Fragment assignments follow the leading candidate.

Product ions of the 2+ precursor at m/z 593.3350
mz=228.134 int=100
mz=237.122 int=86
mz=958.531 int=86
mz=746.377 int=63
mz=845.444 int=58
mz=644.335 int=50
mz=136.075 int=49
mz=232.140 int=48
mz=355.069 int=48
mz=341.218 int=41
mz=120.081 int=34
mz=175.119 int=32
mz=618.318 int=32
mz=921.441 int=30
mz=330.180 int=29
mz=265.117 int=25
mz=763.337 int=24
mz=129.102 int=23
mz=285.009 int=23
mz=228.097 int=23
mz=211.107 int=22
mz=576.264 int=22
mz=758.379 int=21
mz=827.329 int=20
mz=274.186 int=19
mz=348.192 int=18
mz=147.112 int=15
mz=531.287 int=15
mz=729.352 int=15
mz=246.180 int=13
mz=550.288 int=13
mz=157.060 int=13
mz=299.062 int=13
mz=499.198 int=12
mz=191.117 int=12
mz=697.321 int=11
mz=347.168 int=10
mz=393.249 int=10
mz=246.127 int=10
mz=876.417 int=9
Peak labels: y1 (175.119), b2-NH3 (211.107), b2 (228.134), y2 (274.186), b3 (341.218), y5 (531.287), y6 (618.318), y7-NH3 (729.352), y7 (746.377), y8 (845.444), y9 (958.531)
Likeliest peptide: VQLVQSGAEVR
Assignment confidence: 99%
Modified residues: none; Bond coverage: 7 of 10; Source protein: Immunoglobulin epsilon heavy chain (P0DOX4); Residues: 2-12; Organism: Homo sapiens; Observed mass: 1184.655 Da; Peptide ends: one end was not made by the enzyme; Order taken from the database: V1-Q2, G7-E9

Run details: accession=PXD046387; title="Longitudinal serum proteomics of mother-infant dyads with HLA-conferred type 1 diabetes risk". Sample species: Homo sapiens. Peptides were produced with trypsin as the protease. Instrument used: Q Exactive HF. Fragmentation used: HCD.